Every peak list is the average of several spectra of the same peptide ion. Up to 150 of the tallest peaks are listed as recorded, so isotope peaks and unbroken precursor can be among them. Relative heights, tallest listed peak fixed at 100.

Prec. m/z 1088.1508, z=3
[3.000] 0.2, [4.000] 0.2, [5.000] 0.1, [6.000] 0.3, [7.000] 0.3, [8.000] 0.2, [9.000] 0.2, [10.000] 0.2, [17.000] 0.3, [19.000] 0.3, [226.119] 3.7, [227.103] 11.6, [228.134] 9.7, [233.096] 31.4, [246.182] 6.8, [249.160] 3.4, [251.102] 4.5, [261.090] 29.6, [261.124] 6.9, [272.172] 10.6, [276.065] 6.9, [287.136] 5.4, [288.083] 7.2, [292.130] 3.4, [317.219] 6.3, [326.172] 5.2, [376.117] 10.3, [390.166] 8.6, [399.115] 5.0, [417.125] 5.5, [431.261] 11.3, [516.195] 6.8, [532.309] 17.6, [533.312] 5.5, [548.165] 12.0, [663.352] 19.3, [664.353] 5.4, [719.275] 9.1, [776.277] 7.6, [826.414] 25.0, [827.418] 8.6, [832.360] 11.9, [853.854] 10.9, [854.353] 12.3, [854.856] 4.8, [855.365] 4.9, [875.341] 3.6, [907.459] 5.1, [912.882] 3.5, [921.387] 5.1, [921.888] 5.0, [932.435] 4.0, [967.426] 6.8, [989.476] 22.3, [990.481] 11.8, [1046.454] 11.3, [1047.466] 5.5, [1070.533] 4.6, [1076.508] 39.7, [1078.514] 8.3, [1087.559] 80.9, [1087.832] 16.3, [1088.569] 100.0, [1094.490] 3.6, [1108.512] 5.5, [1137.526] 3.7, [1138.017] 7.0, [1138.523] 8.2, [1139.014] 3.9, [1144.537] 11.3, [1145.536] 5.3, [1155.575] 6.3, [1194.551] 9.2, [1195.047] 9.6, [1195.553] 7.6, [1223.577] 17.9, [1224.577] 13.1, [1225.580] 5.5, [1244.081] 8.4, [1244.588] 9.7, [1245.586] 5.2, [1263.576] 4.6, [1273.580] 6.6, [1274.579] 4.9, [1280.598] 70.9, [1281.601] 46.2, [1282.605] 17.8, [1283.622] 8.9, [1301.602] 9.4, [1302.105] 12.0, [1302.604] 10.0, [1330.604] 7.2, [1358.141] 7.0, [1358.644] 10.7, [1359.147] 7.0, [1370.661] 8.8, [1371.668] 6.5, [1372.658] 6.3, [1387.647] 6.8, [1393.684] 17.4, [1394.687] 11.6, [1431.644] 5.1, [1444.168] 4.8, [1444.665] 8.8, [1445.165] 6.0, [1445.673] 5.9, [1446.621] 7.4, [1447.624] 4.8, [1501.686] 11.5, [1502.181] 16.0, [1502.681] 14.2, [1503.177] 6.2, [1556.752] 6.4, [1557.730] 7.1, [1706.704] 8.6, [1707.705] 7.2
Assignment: MEDGDLDVLREGTC[Carbamidomethyl]DYLGFSYYMTNAVK, confident
PTMs: carbamidomethylation on C14; Formula: C141H212N34O49S3; Theoretical neutral mass: 3261.4305 Da; Protein: 6-phospho-beta-glucosidase BglA (bglA, Q46829); Order not shown by the fragments: M1-E2, G4-D5, C14-D15, V27-K28
Annotation: 1280.60 (y(11)+) | 1281.60 (y(11)+ M+1) | 1076.51 (y(9)+) | 233.10 (a(2)+) | 261.09 (b(2)+) | 826.41 (y(7)+) | 989.48 (y(8)+) | 663.35 (y(6)+) | 1223.58 (y(10)+) | 1282.61 (y(11)+ M+2) | 532.31 (y(5)+) | 1393.68 (y(12)+) | 1502.18 (y(26)++ M+1) | 1502.68 (y(26)++ M+2) | 1224.58 (y(10)+ M+1) | 854.35 (b(15)++ M+1) | 1302.11 (y(22)++ M+1) | 548.17 (b(5)+) | 990.48 (y(8)+ M+1) | 1394.69 (y(12)+ M+1) | 1501.69 (y(26)++) | 1144.54 (b(10)+) | 431.26 (y(4)+) | 853.85 (b(15)++) | 1358.64 (y(23)++ M+1) | 376.12 (b(3)+) | 1302.60 (a(12)+) | 1244.59 (y(21)++ M+1) | 1195.05 (y(20)++ M+1) | 1301.60 (y(22)++) | 1194.55 (y(20)++) | 1283.62 (y(11)+ M+3) | 1444.67 (y(25)++ M+1) | 1706.70 (b(15)+) | 827.42 (y(7)+ M+1) | 1244.08 (y(21)++) | 1138.52 (y(19)++ M+1) | 1195.55 (y(20)++ M+2) | 776.28 (b(7)+) | 288.08 (int. DGD) | 1707.71 (b(15)+ M+1) | 1330.60 (b(12)+) | 1557.73 (y(13)+ M+1) | 1358.14 (y(23)++) | 1359.15 (y(23)++ M+2) | 1138.02 (y(19)++) | 276.07 (int. C[Carbamidomethyl]D) | 246.18 (y(2)+) | 1273.58 (b(11)+) | 1556.75 (y(13)+) | 317.22 (y(3)+) | 1503.18 (y(26)++ M+3) | 1445.17 (y(25)++ M+2) | 1445.67 (y(25)++ M+3) | 1225.58 (y(10)+ M+2) | 533.31 (y(5)+ M+1) | 417.13 (int. EDGD) | 287.14 (int. TNA) | 664.35 (y(6)+ M+1) | 1145.54 (b(10)+ M+1) | 1245.59 (a(11)+) | 1431.64 (b(13)+) | 1274.58 (b(11)+ M+1) | 855.37 (b(15)++ M+3) | 1444.17 (y(25)++) | 854.86 (b(15)++ M+2) | 1263.58 (y(11)-NH3+) | 251.10 (int. SY) | 1139.01 (y(19)++ M+2) | 875.34 (b(8)+) | 292.13 (int. GFS)

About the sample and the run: Sample origin: Escherichia coli. The spectra were recorded with HCD fragmentation.